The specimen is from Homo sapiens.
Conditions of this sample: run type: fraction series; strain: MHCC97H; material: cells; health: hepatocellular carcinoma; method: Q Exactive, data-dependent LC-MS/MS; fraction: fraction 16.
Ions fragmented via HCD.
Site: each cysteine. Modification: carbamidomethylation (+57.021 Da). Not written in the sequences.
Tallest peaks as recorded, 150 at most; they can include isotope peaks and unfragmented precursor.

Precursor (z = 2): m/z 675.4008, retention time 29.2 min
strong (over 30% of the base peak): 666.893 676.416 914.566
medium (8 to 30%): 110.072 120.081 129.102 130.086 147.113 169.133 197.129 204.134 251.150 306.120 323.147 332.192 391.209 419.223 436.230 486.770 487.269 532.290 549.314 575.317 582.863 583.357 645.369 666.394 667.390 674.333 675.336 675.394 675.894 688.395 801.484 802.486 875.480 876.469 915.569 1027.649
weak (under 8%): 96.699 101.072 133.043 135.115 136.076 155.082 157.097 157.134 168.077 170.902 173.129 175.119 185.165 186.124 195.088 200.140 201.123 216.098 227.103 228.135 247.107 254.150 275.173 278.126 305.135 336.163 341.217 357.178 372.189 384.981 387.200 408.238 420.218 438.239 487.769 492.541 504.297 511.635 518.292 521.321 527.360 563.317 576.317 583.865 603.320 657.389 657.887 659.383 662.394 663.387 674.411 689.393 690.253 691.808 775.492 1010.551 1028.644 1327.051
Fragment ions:
a1	101.072
imm H	110.072
y1-H2O	129.102
y1-NH3	130.086
y1	147.113
internal GV	157.097
b2-H2O	168.077
y2-H2O	186.124
internal GH	195.088
y2	204.134
internal SGA	216.098
internal HL	251.150
y3	275.173
b3-H2O	305.135
b3-NH3	306.120
b3	323.147
y4	332.192
b8-NH3^2	408.238
y5	419.223
b4	436.230
y6	518.292
a5	521.321
b5-NH3	532.290
b5	549.314
y7	575.317
y7 isotope	576.317
y12^2	582.863
b6-NH3	645.369
b6	662.394
parent-H2O^2	666.394
parent-NH3^2	666.893
parent-NH3^2 isotope	667.390
parent^2	675.394
parent^2 isotope	675.894
y8	688.395
y8 isotope	689.393
b7	775.492
y9	801.484
y9 isotope	802.486
y10	914.566
y10 isotope	915.569
y11	1027.649
y11 isotope	1028.644
Candidate peptides:
1. QGHLLLIGVSGAGK | 99%
Chemical formula: C60H104N18O17 | Mass error: +3.2 ppm | Share of listed intensity explained: 62% | Cleavages seen: 12 of 13 | From protein: Cytoplasmic dynein 1 heavy chain 1 (DYNC1H1, Q14204) | Organism: Homo sapiens | Measured neutral mass: 1348.787 Da